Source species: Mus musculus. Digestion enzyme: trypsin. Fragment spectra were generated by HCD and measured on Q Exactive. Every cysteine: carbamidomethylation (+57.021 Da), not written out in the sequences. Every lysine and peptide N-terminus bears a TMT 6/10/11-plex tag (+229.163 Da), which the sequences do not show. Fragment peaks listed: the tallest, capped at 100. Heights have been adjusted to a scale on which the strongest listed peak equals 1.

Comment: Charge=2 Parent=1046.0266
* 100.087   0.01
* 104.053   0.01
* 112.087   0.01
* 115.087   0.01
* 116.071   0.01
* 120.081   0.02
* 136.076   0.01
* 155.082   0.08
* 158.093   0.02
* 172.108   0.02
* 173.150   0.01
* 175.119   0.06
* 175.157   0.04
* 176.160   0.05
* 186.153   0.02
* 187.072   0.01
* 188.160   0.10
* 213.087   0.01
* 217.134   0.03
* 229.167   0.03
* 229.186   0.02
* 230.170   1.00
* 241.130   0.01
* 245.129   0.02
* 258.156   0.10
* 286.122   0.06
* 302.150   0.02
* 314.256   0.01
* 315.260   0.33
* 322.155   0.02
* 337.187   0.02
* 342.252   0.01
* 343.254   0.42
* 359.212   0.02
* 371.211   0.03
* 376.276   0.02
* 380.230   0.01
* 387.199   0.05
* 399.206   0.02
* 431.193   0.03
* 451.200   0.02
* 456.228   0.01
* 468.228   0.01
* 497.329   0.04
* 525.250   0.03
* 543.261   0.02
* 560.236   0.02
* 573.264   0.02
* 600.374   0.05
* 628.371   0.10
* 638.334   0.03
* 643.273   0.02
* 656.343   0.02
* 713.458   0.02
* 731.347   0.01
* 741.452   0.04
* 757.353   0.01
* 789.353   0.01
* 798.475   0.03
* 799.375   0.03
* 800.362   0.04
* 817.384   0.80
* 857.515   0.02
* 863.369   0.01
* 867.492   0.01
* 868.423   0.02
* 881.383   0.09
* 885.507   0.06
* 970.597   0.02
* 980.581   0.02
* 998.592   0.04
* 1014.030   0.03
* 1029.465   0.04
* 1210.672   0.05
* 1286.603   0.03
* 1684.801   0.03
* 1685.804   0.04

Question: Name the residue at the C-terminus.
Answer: Residue: arginine (R).

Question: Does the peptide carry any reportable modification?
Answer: Yes. Present: oxidation on M16.

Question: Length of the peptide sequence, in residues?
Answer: It has 17 residues.

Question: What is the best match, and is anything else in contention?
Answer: LPGMIGSLPDPFGEEM[+15.9949]R
How sure: very high, 99%
Runners-up: none

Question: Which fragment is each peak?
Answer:
m/z 175.119: y1
m/z 322.155: y2
m/z 451.200: y3
m/z 881.383: y7
m/z 343.254: b1
m/z 497.329: b3
m/z 628.371: b4
m/z 741.452: b5
m/z 798.475: b6
m/z 885.507: b7
m/z 998.592: b8
m/z 1210.672: b10
m/z 158.093: y1-17
m/z 258.156: y2-64
m/z 387.199: y3-64
m/z 573.264: y5-64
m/z 817.384: y7-64
m/z 863.369: y7-18
m/z 1029.465: y9-64
m/z 1286.603: y12-64
m/z 789.353: y14-17^2
m/z 1684.801: y16-64
m/z 867.492: b7-18
m/z 980.581: b8-18
m/z 315.260: a1
m/z 600.374: a4
m/z 713.458: a5
m/z 857.515: a7
m/z 970.597: a8
m/z 1014.030: p-64^2
m/z 155.082: internal-PG
m/z 187.072: internal-GE
m/z 213.087: internal-PD
m/z 217.134: internal-PF-28
m/z 245.129: internal-PF
m/z 286.122: internal-PGM
m/z 302.150: internal-PFG
m/z 399.206: internal-PGMI
m/z 431.193: internal-PFGE
m/z 456.228: internal-PGMIG
m/z 543.261: internal-PGMIGS
m/z 560.236: internal-PFGEE
m/z 643.273: internal-PDPFGE
m/z 104.053: Imm-M
m/z 112.087: Imm-R-17
m/z 120.081: Imm-F
m/z 230.170: cleaved tag
m/z 1685.804: y16-64 iso1

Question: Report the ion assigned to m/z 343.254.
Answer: At m/z 343.254: b1, corresponding to the first residue (L), charge 1+.

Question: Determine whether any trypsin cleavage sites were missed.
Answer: None were missed.

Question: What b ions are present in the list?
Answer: b1, b3, b4, b5, b6, b7, b8 and b10.